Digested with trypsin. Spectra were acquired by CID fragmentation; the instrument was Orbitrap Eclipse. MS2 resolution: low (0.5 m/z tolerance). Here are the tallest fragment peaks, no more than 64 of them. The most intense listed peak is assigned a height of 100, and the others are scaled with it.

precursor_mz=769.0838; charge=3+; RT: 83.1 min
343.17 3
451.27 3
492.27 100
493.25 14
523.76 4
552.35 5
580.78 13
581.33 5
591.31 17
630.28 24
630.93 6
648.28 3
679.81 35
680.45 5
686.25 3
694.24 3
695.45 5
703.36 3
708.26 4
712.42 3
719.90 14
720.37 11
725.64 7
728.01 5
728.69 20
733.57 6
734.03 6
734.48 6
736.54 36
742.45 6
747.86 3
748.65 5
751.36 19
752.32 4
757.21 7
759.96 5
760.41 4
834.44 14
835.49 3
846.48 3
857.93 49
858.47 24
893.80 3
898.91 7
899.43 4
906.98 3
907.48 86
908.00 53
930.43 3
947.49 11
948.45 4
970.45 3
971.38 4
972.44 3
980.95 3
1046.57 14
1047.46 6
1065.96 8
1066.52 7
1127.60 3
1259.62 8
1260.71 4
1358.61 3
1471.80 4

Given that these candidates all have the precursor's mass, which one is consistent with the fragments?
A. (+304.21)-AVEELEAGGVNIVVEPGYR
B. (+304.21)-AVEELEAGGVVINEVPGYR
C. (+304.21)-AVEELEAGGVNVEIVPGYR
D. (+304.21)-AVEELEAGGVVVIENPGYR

B fits best. A count of matched b and y ions gives 8 for A, 13 for B, 8 for C and 9 for D.

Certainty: near certain, 99%
Ions assigned: 492.27: y4+, 493.25: y4+ isotope, 580.78: b9++, 591.31: y5+, 630.28: y12++ or b10++, 679.81: b11++, 703.36: y6-NH3+, 720.37: y6+, 736.54: b12++, 834.44: y7+, 835.49: y7+ isotope, 846.48: b5+, 857.93: b14++, 907.48: b15++, 930.43: y8-NH3+, 947.49: y8+, 948.45: y8+ isotope, 1046.57: y9+ or b7+, 1127.60: y10-H2O+, 1259.62: y12+ or b10+, 1358.61: b11+, 1471.80: b12+